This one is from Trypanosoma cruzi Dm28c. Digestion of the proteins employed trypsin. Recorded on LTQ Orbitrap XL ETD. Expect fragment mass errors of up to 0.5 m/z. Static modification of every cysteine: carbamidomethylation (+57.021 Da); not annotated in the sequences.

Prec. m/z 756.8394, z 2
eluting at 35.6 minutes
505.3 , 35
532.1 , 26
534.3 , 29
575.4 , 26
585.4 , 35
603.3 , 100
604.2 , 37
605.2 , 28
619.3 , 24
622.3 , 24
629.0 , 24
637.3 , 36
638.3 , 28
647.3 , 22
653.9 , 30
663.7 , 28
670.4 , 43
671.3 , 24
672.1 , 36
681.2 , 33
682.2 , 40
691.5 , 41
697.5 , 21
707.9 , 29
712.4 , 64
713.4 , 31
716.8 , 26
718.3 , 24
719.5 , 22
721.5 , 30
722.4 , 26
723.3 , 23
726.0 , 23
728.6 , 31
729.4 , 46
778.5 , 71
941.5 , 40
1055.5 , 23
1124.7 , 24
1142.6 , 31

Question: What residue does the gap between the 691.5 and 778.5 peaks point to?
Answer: Gap of 87.0 observed, consistent with residue mass 87.0 for serine (S).

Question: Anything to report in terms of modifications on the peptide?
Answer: No modifications to list.

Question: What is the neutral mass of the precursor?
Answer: 1511.664 Da = 2 × (m/z − 1.00728).

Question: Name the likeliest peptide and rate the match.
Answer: VAEASNYSWDTNR
Confidence in the match: secure
Could also be: none

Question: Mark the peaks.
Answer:
ion	m/z
y4	505.3
y5	691.5
y6	778.5
y7	941.5
y8	1055.5
y9	1142.6
y11++	672.1
b7-NH3	718.3